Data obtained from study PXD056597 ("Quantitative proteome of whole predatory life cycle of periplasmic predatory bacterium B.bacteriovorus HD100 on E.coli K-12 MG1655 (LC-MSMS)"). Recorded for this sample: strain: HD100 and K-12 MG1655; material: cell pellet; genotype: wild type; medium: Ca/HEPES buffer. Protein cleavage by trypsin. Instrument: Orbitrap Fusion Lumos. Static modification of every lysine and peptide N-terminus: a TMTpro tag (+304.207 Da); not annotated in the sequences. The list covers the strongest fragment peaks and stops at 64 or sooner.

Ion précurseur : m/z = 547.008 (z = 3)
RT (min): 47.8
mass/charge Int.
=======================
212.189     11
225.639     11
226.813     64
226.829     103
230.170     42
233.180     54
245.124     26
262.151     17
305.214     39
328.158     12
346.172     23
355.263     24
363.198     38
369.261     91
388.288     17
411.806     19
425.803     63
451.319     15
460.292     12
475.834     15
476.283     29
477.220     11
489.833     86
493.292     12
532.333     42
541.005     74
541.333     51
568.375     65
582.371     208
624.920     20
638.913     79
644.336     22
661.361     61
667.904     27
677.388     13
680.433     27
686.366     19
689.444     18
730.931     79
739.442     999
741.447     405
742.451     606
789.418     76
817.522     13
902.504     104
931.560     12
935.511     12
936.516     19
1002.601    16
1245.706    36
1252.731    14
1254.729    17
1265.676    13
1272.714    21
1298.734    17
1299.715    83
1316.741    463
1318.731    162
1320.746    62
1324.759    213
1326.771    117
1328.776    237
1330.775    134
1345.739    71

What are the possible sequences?
  KLQNAITSR, 0.99

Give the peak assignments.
{"245.124": "y2-NH3", "262.151": "y2", "305.214": "intact tag", "346.172": "y3-NH3", "363.198": "y3", "369.261": "b1++", "425.803": "b2++", "476.283": "y4", "489.833": "b3++", "541.005": "prec-H2O+++", "541.333": "prec-NH3+++", "582.371": "b5++", "638.913": "b6++", "644.336": "y6-NH3", "661.361": "y6", "680.433": "b7-H2O++", "689.444": "b7++", "789.418": "y7", "902.504": "y8"}

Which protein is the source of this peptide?
protein-secreting ATPase (Bd1596, Q6MMN0), residues 226 to 234.

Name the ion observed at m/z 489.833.
The peak at m/z 489.833 comes from b3++, that is, the first 3 residues (KLQ), charge 2+.